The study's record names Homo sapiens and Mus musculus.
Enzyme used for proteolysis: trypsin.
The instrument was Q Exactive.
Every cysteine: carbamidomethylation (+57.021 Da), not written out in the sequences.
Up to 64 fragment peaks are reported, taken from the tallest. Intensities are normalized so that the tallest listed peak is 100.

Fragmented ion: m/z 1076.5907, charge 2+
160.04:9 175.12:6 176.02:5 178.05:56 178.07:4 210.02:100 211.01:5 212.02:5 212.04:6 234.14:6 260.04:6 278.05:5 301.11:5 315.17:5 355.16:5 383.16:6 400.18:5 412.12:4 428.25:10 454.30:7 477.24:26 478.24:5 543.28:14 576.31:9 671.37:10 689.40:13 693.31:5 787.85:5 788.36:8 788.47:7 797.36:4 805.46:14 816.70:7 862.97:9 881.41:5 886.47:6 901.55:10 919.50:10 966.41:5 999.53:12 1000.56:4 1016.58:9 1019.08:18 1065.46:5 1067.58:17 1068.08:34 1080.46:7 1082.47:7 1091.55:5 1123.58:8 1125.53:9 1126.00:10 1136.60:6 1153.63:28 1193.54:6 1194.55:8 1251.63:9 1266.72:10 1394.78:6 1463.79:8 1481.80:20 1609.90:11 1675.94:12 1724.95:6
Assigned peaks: y1 175.12, y5 477.24, y6 576.31, y7 689.40, y8 788.47, y9 901.55, y10 1016.58, y11 1153.63, y12 1266.72, y13 1394.78, y14 1481.80, y15 1609.90, y15^2 805.46, y16 1724.95, y16^2 862.97, y17^2 919.50, y19^2 1019.08, b3 315.17, b4 428.25, b5 543.28, b6 671.37, b8 886.47, b9 999.53, b10 1136.60, b11 1251.63, b13 1463.79, b15 1675.94, precursor-18^2 1067.58, precursor-17^2 1068.08
Likeliest peptide: DAKLDKSQIHDIVLVGGSTR 99%
Elemental formula: C92H158N28O31; Calculated monoisotopic mass: 2151.1648 Da; Precursor error: +1.0 ppm; Share of listed intensity explained: 50%; Bond coverage: 15 of 19; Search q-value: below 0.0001; Precursor neutral mass: 2151.167 Da